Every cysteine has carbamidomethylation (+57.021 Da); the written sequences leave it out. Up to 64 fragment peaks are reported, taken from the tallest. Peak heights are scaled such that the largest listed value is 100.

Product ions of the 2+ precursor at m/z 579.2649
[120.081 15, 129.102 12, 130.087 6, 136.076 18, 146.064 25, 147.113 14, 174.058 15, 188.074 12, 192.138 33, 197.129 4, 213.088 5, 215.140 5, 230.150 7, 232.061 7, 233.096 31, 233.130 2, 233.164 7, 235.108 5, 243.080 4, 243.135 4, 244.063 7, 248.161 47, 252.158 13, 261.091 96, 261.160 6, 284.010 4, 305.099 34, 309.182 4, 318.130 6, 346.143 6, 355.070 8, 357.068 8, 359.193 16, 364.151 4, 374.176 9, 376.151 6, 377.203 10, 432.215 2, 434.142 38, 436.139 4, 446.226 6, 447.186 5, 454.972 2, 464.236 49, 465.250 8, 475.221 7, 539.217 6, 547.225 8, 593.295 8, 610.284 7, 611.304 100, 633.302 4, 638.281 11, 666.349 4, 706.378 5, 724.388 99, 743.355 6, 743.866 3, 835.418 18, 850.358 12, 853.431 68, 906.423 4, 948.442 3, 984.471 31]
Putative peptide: [Acetyl]-MMEIFSETK, firm
Modifications: acetylation on the N-terminus
Molecular formula: C50H80N10O17S2
Monoisotopic mass: 1156.5144 Da
Mass error: +0.7 ppm
Cleavages seen: 8 of 8
Protein: Meiotic nuclear division protein 1 homolog (MND1, Q9BWT6)
Residues: 16-24
Species: Homo sapiens
Precursor neutral mass: 1156.515 Da
Residues the ladder does not order: none
Peaks accounted for: imm F = 120.08 | y1-H2O = 129.10 | y1-NH3 = 130.09 | a1 = 146.06 | y1 = 147.11 | b1 = 174.06 | internal EI-CO = 215.14 | y2-H2O = 230.15 | internal ME-CO = 233.10 | internal IF-CO = 233.16 | internal FS = 235.11 | internal ME-H2O = 243.08 | internal EI = 243.14 | y2 = 248.16 | internal ME = 261.09 | internal IF = 261.16 | b2 = 305.10 | internal SET = 318.13 | internal FSE-H2O = 346.14 | y3-H2O = 359.19 | internal FSE = 364.15 | internal MEI = 374.18 | y3 = 377.20 | b3 = 434.14 | y4-H2O = 446.23 | y4 = 464.24 | b4 = 547.23 | y5-H2O = 593.30 | y5 = 611.30 | y6-H2O = 706.38 | y6 = 724.39 | y7-H2O = 835.42 | y7 = 853.43 | y8 = 984.47

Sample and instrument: Species sampled: Homo sapiens. The proteins were cleaved with trypsin. Peptide fragmentation: HCD.